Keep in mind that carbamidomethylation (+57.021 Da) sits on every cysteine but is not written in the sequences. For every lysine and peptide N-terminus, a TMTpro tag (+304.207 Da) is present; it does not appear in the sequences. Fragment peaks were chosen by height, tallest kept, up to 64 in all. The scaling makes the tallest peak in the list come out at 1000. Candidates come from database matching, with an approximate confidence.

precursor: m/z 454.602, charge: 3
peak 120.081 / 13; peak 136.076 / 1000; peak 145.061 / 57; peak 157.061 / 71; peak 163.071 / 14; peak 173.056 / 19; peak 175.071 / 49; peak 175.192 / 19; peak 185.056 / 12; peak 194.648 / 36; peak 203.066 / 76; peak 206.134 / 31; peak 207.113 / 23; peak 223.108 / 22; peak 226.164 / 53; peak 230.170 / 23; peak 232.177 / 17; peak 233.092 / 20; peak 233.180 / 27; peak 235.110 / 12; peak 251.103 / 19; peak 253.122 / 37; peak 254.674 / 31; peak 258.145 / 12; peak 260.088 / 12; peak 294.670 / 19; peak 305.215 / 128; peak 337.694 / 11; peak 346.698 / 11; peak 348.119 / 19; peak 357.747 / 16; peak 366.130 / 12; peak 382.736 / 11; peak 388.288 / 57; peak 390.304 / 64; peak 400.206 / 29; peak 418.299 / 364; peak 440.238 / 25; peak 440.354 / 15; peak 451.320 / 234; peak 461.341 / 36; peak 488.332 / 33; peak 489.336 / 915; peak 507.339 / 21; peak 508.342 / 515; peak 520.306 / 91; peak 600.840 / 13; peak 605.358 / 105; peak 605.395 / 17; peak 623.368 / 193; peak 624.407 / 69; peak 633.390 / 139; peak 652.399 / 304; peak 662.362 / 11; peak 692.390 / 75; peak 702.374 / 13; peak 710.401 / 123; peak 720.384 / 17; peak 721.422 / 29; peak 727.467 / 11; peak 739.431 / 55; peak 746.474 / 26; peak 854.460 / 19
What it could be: {"LAYSN[Deamidated]GK": "99%"}
Modifications: deamidation on N5; Cleavages seen: 6 of 6; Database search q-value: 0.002; From protein: Exportin-1 (Xpo1, Q6P5F9); Residues: 306-312; Order not fixed by the main ion series: none
Fragment assignments:
peak 120.081 / 13 <?>; peak 136.076 / 1000 <imm Y>; peak 145.061 / 57 <internal N[Deamidated]G-CO>; peak 157.061 / 71 <?>; peak 163.071 / 14 <?>; peak 173.056 / 19 <internal N[Deamidated]G>; peak 175.071 / 49 <internal SN[Deamidated]-CO>; peak 175.192 / 19 <?>; peak 185.056 / 12 <internal SN[Deamidated]-H2O>; peak 194.648 / 36 <?>; peak 203.066 / 76 <internal SN[Deamidated]>; peak 206.134 / 31 <?>; peak 207.113 / 23 <?>; peak 223.108 / 22 <internal YS-CO>; peak 226.164 / 53 <y1²⁺>; peak 230.170 / 23 <?>; peak 232.177 / 17 <?>; peak 233.092 / 20 <internal YS-H2O>; peak 233.180 / 27 <?>; peak 235.110 / 12 <?>; peak 251.103 / 19 <internal YS>; peak 253.122 / 37 <?>; peak 254.674 / 31 <y2²⁺>; peak 258.145 / 12 <?>; peak 260.088 / 12 <internal SN[Deamidated]G>; peak 294.670 / 19 <?>; peak 305.215 / 128 <whole tag>; peak 337.694 / 11 <?>; peak 346.698 / 11 <y4-H2O²⁺>; peak 348.119 / 19 <internal YSN[Deamidated]-H2O>; peak 357.747 / 16 <?>; peak 366.130 / 12 <internal YSN[Deamidated]>; peak 382.736 / 11 <?>; peak 388.288 / 57 <?>; peak 390.304 / 64 <a1>; peak 400.206 / 29 <?>; peak 418.299 / 364 <b1>; peak 440.238 / 25 <?>; peak 440.354 / 15 <?>; peak 451.320 / 234 <y1>; peak 461.341 / 36 <a2>; peak 488.332 / 33 <?>; peak 489.336 / 915 <b2>; peak 507.339 / 21 <?>; peak 508.342 / 515 <y2>; peak 520.306 / 91 <?>; peak 600.840 / 13 <?>; peak 605.358 / 105 <y3-H2O>; peak 605.395 / 17 <?>; peak 623.368 / 193 <y3>; peak 624.407 / 69 <a3>; peak 633.390 / 139 <?>; peak 652.399 / 304 <b3>; peak 662.362 / 11 <?>; peak 692.390 / 75 <y4-H2O>; peak 702.374 / 13 <?>; peak 710.401 / 123 <y4>; peak 720.384 / 17 <?>; peak 721.422 / 29 <b4-H2O>; peak 727.467 / 11 <?>; peak 739.431 / 55 <b4>; peak 746.474 / 26 <?>; peak 854.460 / 19 <b5>

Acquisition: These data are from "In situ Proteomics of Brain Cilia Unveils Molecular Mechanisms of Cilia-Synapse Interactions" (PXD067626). Source organism: Mus musculus. Recorded for this sample: extract: streptavidin-enriched biotinylated proteins; fraction: fraction 6. For digestion, trypsin was used. The data were collected using HCD fragmentation.